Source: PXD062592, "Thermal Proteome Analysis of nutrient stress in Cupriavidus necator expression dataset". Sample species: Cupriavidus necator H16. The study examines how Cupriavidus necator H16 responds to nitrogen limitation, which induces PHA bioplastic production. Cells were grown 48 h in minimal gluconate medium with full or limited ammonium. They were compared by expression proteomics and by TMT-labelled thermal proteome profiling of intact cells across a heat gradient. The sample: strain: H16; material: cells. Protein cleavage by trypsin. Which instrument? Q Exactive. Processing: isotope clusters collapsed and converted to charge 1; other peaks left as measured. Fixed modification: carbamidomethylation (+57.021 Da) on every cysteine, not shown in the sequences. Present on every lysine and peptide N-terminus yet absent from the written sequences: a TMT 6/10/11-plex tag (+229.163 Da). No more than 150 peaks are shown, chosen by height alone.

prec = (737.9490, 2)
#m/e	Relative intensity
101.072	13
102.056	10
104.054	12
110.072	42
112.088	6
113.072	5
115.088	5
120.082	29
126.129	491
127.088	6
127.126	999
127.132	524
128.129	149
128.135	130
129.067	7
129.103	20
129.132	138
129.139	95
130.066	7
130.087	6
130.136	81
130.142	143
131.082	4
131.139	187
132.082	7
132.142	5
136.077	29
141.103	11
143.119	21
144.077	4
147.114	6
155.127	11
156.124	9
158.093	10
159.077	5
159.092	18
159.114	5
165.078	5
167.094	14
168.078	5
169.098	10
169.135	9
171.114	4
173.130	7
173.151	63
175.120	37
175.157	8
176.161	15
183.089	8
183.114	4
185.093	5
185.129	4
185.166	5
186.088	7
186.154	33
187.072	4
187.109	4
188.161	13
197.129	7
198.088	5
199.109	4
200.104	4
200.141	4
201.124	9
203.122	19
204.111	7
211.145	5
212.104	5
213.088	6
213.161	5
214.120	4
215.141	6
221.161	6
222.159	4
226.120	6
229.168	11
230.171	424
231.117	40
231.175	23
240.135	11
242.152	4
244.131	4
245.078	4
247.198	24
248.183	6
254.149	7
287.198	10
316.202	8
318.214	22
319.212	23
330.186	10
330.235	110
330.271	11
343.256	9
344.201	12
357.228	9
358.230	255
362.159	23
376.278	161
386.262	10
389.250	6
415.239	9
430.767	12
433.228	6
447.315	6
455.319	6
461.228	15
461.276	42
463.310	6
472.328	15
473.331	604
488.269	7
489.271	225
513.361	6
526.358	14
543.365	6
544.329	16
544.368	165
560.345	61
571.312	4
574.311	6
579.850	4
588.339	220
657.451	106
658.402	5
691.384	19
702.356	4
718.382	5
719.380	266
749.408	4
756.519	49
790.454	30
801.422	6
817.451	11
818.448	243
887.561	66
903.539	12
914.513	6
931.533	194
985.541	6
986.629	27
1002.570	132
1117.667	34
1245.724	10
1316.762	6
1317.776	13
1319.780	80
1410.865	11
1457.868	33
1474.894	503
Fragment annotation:
376.278  y1
473.331  y2
544.368  y3
657.451  y4
756.519  y5
887.561  y6
986.629  y7
1117.667  y8
358.230  b1
489.271  b2
588.339  b3
719.380  b4
818.448  b5
931.533  b6
1002.570  b7
455.319  y2-H2O
526.358  y3-H2O
571.312  b3-NH3
702.356  b4-NH3
801.422  b5-NH3
914.513  b6-NH3
985.541  b7-NH3
330.235  a1
461.276  a2
560.345  a3
691.384  a4
790.454  a5
903.539  a6
1474.894  precursor
141.103  int(AP-CO)
169.098  int(AP)
185.129  int(LA)
185.166  int(VL-CO)
203.122  int(MV-CO)
213.161  int(VL)
231.117  int(MV)
330.186  int(VMV)
344.201  int(MVL)
362.159  int(MVM)
415.239  int(MVLA)
461.228  int(MVMV)
101.072  imm(Q)
104.054  imm(M)
230.171  whole tag
126.129  reporter ion
127.126  reporter ion
127.132  reporter ion
128.129  reporter ion
128.135  reporter ion
129.132  reporter ion
129.139  reporter ion
130.136  reporter ion
130.142  reporter ion
131.139  reporter ion
132.142  reporter ion 13C
231.175  whole tag 13C
Rank 1: QMVMVLAPK
P(correct): 0.99
Lower-ranked matches: none found
Elemental formula: C61[13C]8H121N13[15N]2O15S2
Calculated mass: 1473.8817 Da
Error: +1.2 ppm
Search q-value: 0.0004
Source protein: Translation initiation factor IF-3 (infC, A0AAE5ZCV1)
Location: 162-170
Organism: Cupriavidus necator
Measured neutral mass: 1473.883 Da
Order not shown by the fragments: none